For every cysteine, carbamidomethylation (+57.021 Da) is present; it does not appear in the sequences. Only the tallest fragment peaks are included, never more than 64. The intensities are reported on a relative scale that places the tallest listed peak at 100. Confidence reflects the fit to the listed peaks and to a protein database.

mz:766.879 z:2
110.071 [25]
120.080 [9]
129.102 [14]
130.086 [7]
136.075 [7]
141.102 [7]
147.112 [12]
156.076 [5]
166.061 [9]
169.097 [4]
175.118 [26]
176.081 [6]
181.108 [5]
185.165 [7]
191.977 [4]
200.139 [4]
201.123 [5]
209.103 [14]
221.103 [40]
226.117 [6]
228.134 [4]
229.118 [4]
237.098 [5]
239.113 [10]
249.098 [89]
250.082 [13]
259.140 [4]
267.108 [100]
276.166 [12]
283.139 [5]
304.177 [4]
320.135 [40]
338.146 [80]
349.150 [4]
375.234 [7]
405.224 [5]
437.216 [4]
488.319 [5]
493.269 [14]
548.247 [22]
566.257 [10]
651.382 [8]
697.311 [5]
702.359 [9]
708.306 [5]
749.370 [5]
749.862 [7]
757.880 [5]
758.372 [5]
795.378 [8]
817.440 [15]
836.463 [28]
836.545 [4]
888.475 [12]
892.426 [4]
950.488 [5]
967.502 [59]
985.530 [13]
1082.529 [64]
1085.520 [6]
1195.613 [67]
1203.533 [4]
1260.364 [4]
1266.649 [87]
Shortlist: {"EHALDMANYLVTR": "99%"}
Molecular formula: C66H105N19O21S; Calculated mass: 1531.7453 Da; Bond coverage: 11 of 12; Precursor neutral mass: 1531.743 Da
Annotation: imm. H 110.07, imm. Y 136.08, y1 175.12, int HA-CO 181.11, int VT 201.12, int HA 209.10, int LD 229.12, a2 239.11, b2-H2O 249.10, y2-NH3 259.14, b2 267.11, y2 276.17, b3-H2O 320.14, b3 338.15, b6++ 349.15, y3 375.23, int HALD 437.22, y4 488.32, b5-H2O 548.25, b5 566.26, y5 651.38, y12++ 702.36, precursor-H2O++ 757.88, precursor-NH3++ 758.37, y7 836.46, y8 967.50, y9 1082.53, y10 1195.61, y11 1266.65

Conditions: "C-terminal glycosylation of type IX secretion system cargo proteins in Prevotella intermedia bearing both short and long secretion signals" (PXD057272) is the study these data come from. Derived from Prevotella intermedia ATCC 25611 = DSM 20706. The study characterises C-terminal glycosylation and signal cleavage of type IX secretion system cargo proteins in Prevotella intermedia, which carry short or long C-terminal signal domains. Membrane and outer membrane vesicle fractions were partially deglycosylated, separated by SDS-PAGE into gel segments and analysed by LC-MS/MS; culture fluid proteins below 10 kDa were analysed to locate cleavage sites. Protein digestion was performed with trypsin. Spectra were acquired on Orbitrap Fusion Lumos.